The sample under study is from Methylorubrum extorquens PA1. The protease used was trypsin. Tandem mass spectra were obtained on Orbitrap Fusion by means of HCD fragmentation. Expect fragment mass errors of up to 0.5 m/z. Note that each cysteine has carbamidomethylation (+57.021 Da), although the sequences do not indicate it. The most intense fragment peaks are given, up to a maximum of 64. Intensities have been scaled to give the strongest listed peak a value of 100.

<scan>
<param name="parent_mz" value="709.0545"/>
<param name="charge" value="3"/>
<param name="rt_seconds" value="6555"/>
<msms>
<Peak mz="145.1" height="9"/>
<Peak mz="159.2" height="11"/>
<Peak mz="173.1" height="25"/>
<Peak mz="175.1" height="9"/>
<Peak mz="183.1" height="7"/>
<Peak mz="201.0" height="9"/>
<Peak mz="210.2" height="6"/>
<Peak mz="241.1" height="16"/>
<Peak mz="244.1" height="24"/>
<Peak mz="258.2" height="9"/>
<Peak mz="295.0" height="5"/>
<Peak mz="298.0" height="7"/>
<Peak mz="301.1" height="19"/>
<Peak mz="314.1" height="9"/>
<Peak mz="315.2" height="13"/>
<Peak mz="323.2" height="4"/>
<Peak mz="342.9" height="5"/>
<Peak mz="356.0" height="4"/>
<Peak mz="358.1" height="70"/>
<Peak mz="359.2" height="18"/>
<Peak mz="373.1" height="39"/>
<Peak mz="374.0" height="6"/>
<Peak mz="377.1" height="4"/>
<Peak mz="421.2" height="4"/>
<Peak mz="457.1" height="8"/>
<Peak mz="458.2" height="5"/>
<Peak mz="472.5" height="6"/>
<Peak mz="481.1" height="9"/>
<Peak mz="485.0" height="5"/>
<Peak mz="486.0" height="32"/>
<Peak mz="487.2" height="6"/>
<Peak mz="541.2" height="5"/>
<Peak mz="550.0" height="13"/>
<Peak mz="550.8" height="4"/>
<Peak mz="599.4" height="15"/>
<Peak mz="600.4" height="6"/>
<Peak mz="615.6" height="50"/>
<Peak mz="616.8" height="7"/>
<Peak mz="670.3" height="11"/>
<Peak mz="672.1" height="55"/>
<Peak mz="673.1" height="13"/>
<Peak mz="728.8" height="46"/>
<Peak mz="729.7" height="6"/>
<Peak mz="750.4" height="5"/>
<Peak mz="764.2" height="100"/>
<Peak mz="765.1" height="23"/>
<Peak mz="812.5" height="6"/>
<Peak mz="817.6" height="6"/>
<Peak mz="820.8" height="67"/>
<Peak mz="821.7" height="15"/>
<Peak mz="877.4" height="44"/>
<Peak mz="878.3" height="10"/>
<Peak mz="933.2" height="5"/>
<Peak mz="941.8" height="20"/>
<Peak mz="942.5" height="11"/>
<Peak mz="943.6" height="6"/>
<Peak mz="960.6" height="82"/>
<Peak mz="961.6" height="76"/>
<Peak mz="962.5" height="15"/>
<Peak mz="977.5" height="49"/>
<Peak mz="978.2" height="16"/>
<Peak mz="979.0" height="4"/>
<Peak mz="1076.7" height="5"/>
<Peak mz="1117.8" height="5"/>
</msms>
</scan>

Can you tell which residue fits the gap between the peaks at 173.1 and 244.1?
The peaks are 71.0 apart, matching alanine (A) with residue mass 71.0.

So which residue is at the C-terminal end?
Arginine, i.e. R.

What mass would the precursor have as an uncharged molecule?
Evaluating 3 × (m/z − 1.00728) gives 2124.142 Da.

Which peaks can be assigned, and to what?
y1 175.1; y4 472.5; y7^2 421.2; y9^2 550.0; y10^2 615.6; y11^2 672.1; y12^2 728.8; y13^2 764.2; y14^2 820.8; y15^2 877.4; y16^2 941.8; y17^2 977.5; b1 173.1; b2 244.1; b3 373.1; b5 599.4; b6 670.3; a1 145.1; y12^3 or y8^2 486.0; b3 isotope 374.0; b5 isotope 600.4

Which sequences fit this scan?
[+43.0058]-EAELLALLMQEVNRPISR
How sure: good, 90%
Competing matches: none close